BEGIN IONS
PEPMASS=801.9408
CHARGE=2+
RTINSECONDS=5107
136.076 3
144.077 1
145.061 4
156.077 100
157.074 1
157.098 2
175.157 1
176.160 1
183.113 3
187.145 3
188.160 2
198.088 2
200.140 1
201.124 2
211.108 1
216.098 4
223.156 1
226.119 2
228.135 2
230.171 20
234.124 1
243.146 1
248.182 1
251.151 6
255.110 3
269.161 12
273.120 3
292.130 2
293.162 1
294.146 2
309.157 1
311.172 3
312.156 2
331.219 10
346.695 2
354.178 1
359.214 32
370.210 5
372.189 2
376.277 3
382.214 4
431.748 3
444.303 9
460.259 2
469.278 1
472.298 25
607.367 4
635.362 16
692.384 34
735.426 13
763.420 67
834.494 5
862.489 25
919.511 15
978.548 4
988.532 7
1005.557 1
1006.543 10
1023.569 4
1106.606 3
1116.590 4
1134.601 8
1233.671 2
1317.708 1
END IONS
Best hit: [TMT6plex]-EIYGAVGSQVTLH
Probability: 0.99
Modified residues: a TMT 6/10/11-plex tag on the N-terminus
Mass error: +3.4 ppm
Intensity explained: 91%
Cleavages seen: 12 of 12
Organism: Mus musculus
Cleavage: one end was not made by the enzyme
Order not shown by the fragments: none
Annotated peaks: 136.08 (imm(Y)), 145.06 (int. GS), 156.08 (y1), 157.10 (int. VG), 183.11 (int. VT-H2O), 198.09 (int. SQ-H2O), 200.14 (int. QV-CO), 201.12 (int. VT), 216.10 (int. SQ), 228.14 (int. QV), 230.17 (intact tag), 251.15 (y2-H2O), 255.11 (int. GSQ-H2O), 269.16 (y2), 273.12 (int. GSQ), 292.13 (int. YGA), 331.22 (a1), 359.21 (b1), 370.21 (y3), 372.19 (int. VGSQ), 444.30 (a2), 469.28 (y4), 472.30 (b2), 607.37 (a3), 635.36 (b3), 692.38 (b4), 735.43 (a5), 763.42 (b5), 834.49 (a6), 862.49 (b6), 919.51 (b7), 978.55 (a8), 988.53 (b8-H2O), 1006.54 (b8), 1106.61 (a9), 1116.59 (b9-H2O), 1134.60 (b9), 1233.67 (b10)

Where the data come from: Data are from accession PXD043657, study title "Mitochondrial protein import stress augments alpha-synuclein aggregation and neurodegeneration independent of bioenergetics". organism=Mus musculus. Mouse model of Parkinson disease expressing A53T alpha-synuclein was compared with the same model carrying a mild mitochondrial protein import clogger (Ant1 mutant). Detergent-insoluble fractions of spinal cord were analysed by TMT proteomics to find co-aggregating mitochondrial proteins. Experimental condition: material: spinal cord, Triton X-100 insoluble fraction; extract: 0.5% Triton X-100 insoluble fraction. Enzymatic digestion was performed using trypsin. The measurements were made on Orbitrap Fusion Lumos.